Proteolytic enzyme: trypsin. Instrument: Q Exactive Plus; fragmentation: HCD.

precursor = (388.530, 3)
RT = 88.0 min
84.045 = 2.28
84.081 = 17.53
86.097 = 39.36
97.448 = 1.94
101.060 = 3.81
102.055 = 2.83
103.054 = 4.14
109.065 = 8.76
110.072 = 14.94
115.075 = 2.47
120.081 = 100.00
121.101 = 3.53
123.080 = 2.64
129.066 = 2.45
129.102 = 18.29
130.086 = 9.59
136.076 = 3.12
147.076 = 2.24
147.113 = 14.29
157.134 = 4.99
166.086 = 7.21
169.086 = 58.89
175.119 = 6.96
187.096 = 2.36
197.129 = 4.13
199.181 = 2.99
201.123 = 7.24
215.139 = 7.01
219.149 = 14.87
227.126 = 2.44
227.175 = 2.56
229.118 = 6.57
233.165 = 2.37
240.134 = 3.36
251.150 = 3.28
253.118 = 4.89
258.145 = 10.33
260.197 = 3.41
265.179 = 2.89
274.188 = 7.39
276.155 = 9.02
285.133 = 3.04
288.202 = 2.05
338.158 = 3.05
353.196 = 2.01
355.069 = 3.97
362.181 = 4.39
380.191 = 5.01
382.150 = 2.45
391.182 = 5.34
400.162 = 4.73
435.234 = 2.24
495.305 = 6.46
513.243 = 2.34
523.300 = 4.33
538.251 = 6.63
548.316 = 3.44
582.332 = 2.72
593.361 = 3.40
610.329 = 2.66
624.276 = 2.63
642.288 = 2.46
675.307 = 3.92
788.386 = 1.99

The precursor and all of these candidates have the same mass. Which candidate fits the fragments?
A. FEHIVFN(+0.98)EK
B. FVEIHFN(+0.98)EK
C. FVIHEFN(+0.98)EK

It's B: FVEIHFN(+0.98)EK. Match counts for b and y ions: 4 for A, 7 for B and 4 for C.

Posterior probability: 99%
Ions assigned:
84.045 E-H2O immonium
84.081 K-NH3 immonium
86.097 L/I immonium
102.055 E immonium
110.072 H immonium
120.081 F immonium
129.102 y1-H2O
130.086 y1-NH3
147.113 y1
201.123 internal VE-CO
219.149 a2
229.118 internal VE
251.150 internal IH
258.145 y2-H2O
276.155 y2
285.133 internal HF
338.158 y5 2+
362.181 internal EIH-H2O
380.191 internal EIH
391.182 y3
400.162 internal HFN(+0.98)
513.243 internal IHFN(+0.98)
538.251 y4
675.307 y5
788.386 y6